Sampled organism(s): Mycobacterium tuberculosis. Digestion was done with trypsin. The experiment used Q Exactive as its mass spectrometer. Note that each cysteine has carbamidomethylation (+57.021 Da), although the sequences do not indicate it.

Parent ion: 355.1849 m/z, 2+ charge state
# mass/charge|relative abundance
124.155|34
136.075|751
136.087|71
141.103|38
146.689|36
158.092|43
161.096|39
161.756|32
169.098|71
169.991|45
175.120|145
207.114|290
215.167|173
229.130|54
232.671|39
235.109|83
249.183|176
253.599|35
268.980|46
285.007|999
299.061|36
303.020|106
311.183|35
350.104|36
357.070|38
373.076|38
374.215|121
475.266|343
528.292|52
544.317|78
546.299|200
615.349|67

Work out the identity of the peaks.
175.12 = y1 | 374.22 = y4 | 475.27 = y5 | 546.30 = y6 | 235.11 = b2 | 158.09 = y1-NH3 | 229.13 = y2-NH3 | 528.29 = y6-H2O | 207.11 = a2 | 136.08 = immonium Y

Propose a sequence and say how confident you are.
YATGAAR
How sure: 99%

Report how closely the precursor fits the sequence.
The m/z should be 355.1850 in theory, so the error is -0.3 ppm.

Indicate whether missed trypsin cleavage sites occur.
None present.

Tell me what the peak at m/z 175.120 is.
That peak, m/z 175.120, is y1: the last residue (R), charge 1+.